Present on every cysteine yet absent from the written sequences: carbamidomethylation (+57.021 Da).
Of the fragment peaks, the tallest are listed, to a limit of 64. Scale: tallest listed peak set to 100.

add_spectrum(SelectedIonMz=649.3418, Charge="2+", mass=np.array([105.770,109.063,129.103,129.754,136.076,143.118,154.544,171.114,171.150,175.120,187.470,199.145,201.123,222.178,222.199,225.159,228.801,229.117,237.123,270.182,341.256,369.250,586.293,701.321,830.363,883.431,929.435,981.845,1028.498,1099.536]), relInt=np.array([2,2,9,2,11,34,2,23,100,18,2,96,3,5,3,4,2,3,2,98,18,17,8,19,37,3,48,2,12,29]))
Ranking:
- VVAVVES[+27.9949]PQGER - 90%
Mods: formylation on S7 | Chemical formula: C55H92N16O20 | Precursor mass error: +1.3 ppm | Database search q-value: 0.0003 | Species: Sordaria macrospora
Annotation:
| m/z | ion |
|---|---|
| 171.150 | a2+ |
| 270.182 | b3+ |
| 199.145 | b2+ |
| 929.435 | y8+ |
| 830.363 | y7+ |
| 143.118 | int(VA-CO) |
| 1099.536 | y10+ |
| 171.114 | int(VA) |
| 701.321 | y6+ |
| 175.120 | y1+ |
| 341.256 | a4+ |
| 369.250 | b4+ |
| 1028.498 | y9+ |
| 586.293 | y5+ |
| 201.123 | int(VE-CO) |
| 229.117 | int(VE) |

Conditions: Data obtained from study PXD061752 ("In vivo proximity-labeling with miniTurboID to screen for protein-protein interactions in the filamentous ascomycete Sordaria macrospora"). The origin of the sample is Sordaria macrospora. Digest: trypsin. The instrument used was Q Exactive HF. The peak lists were processed by MaxQuant, which moves fragments of known charge to their 1+ m/z.